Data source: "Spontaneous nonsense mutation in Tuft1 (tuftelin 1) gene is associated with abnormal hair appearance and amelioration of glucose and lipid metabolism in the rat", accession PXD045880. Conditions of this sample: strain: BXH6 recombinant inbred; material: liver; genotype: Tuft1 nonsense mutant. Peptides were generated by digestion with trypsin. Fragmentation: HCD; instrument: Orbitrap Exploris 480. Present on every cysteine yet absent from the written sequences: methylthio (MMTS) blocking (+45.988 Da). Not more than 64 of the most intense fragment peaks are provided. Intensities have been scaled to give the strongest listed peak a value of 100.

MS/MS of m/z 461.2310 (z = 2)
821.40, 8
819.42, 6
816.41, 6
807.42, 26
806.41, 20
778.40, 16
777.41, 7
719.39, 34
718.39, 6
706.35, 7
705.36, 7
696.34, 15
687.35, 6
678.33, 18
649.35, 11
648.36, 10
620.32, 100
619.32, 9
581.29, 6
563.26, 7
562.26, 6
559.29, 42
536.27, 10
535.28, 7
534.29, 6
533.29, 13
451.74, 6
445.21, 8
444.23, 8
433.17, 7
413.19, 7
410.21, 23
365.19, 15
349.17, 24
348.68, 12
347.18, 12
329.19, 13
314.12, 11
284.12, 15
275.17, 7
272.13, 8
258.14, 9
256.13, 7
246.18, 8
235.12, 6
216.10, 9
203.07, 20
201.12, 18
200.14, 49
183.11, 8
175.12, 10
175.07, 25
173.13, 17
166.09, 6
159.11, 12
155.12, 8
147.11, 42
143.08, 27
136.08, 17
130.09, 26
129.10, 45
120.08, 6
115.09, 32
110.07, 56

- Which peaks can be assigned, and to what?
  * 147.11 = y1
* 349.17 = y3
* 533.29 = y5
* 620.32 = y6
* 719.39 = y7
* 806.41 = y8
* 203.07 = b2
* 129.10 = y1-H2O
* 130.09 = y1-NH3
* 258.14 = y5-H2O++
* 284.12 = b3-H2O
* 175.07 = a2

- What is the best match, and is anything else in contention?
  DSVSALSDK - 0.99

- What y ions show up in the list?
  y1, y3, y5, y6, y7 and y8.

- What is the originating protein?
  Motile sperm domain-containing protein 2 (Mospd2, A0A0G2K8D1), residues 457 to 465 (other genes whose proteins hold it: 1).